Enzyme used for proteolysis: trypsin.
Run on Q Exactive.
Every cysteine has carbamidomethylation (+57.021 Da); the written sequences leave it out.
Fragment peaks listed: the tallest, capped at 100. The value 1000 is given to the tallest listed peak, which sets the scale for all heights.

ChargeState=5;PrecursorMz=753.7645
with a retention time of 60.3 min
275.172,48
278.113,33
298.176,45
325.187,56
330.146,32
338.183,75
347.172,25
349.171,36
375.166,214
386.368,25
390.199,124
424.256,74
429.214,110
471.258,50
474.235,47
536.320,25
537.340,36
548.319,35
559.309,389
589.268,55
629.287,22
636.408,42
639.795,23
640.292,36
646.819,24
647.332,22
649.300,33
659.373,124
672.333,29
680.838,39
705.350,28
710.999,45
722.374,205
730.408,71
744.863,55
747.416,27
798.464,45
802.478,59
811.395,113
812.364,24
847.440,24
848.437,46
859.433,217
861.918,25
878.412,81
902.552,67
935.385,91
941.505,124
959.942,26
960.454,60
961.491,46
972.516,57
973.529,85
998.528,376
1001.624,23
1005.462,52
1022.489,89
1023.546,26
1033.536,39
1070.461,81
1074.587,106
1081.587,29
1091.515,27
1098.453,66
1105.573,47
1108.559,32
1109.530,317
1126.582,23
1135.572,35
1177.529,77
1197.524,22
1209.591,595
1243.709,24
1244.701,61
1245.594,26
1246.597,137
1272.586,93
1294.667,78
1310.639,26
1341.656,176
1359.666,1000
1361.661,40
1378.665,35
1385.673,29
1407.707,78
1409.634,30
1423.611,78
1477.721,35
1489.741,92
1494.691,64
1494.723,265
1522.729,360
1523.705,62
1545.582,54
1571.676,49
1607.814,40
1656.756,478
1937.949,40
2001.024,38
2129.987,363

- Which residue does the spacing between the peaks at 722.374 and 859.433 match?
  The peaks are 137.059 apart, matching histidine (H) with residue mass 137.059.

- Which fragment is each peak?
  y3: 349.171
y5: 559.309
y6: 722.374
y7: 859.433
y8: 972.516
y9: 1135.572
y11: 1378.665
y13: 1656.756
y14^2: 878.412
y15^2: 959.942
y17: 2129.987
b3: 338.183
b5: 548.319
b7: 798.464
b13: 1359.666
b14: 1522.729
y6-NH3: 705.350
y11-H2O^2: 680.838
b13-H2O: 1341.656
int. NY: 278.113
int. SPI: 298.176
int. IPN: 325.187
int. PNY: 375.166
int. PNYV: 474.235

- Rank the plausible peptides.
  IHSPIHLSNTSGDYIPNYVYDDQYIHYPLDSK
Estimated confidence: confident, 99%
Lower-ranked matches: none found
Probable co-eluting peptide: VLPNLVGGSADLQGPNAVGIDGAK/3 at m/z 754.74, with y3 275.172, y4 390.199, b4 424.256, b5 537.340, b6 636.408, y7 659.373, y8 730.408, y10 941.505, y11 998.528, b11 1023.546, y12 1126.582